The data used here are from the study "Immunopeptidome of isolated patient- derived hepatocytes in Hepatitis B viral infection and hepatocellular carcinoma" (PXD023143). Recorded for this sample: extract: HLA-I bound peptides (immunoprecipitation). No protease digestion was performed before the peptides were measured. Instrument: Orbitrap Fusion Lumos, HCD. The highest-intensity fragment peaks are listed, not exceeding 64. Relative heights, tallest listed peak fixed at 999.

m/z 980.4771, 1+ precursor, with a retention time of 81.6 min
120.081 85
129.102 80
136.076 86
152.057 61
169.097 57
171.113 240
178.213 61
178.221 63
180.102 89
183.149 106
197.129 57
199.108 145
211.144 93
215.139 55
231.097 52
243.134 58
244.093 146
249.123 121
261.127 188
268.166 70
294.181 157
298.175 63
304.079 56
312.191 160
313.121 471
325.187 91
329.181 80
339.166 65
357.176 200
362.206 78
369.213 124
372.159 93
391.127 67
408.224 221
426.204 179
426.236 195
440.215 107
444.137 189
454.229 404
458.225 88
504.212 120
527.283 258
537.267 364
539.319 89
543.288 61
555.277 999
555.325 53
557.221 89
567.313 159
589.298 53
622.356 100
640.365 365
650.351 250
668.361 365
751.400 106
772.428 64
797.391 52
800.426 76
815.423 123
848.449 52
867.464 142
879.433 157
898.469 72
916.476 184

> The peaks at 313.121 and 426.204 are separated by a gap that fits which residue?
A difference of 113.083 is observed; it matches leucine or isoleucine (L/I), residue mass 113.084.

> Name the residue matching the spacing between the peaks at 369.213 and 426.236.
The spacing comes out at 57.023. That corresponds to glycine (G), residue mass 57.021.

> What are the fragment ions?
- y2, 313.121
- y3, 426.204
- y8, 879.433
- b2, 199.108
- b3, 312.191
- b4, 369.213
- b5, 426.236
- b6, 555.277
- b7, 668.361
- y2-CH4SO, 249.123
- y3-CH4SO, 362.206
- b5-H2O, 408.224
- b6-H2O, 537.267
- b7-H2O, 650.351
- b8-CH4SO, 751.400
- b8-H2O, 797.391
- a2, 171.113
- a6, 527.283
- a7, 640.365
- precursor-CH4SO, 916.476
- PL-CO internal, 183.149
- PL internal, 211.144
- EI-CO internal, 215.139
- EI internal, 243.134
- GGE internal, 244.093
- IM[+15.9949] internal, 261.127
- PLG internal, 268.166
- PLGG internal, 325.187
- LGGE internal, 357.176
- PLGGE internal, 454.229
- PLGGEI internal, 567.313
- F immonium, 120.081

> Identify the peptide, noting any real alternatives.
TPLGGEIM[+15.9949]F
Probability: 99%

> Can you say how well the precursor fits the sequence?
The error is +1.4 ppm relative to the theoretical m/z of 980.4757.